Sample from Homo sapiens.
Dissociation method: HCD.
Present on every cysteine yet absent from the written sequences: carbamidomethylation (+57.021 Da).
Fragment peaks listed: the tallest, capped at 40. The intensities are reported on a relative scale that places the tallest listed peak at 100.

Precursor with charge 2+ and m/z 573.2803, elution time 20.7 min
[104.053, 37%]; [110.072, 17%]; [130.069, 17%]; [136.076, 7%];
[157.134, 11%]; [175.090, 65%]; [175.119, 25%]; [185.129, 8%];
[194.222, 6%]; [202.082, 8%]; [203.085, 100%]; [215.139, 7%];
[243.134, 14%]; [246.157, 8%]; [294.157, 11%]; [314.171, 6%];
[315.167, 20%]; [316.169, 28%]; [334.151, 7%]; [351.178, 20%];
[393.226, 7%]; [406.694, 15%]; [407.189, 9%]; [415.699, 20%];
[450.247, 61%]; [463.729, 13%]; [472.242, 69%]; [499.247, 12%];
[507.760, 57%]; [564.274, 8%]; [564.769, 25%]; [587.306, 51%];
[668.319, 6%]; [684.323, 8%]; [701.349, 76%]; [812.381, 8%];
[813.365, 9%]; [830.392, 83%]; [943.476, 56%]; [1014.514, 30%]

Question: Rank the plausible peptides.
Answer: MALENHGFAR (prob. 99%)

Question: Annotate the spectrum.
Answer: 175.119 [y1], 246.157 [y2], 393.226 [y3], 450.247 [y4], 587.306 [y5], 294.157 [y5++], 701.349 [y6], 351.178 [y6++], 830.392 [y7], 415.699 [y7++], 943.476 [y8], 472.242 [y8++], 1014.514 [y9], 507.760 [y9++], 203.085 [b2], 316.169 [b3], 684.323 [y6-NH3], 812.381 [y7-H2O], 813.365 [y7-NH3], 406.694 [y7-H2O++], 407.189 [y7-NH3++], 463.729 [y8-NH3++], 499.247 [y9-NH3++], 175.090 [a2], 564.274 [precursor-H2O++], 564.769 [precursor-NH3++], 157.134 [internal AL-CO], 185.129 [internal AL], 215.139 [internal LE-CO], 243.134 [internal LE], 314.171 [internal ALE], 104.053 [imm(M)], 110.072 [imm(H)]

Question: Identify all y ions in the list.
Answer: y1, y2, y3, y4, y5, y6, y7, y8 and y9.

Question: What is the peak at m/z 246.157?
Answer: That peak, m/z 246.157, is y2: the last 2 residues (AR), charge 1+.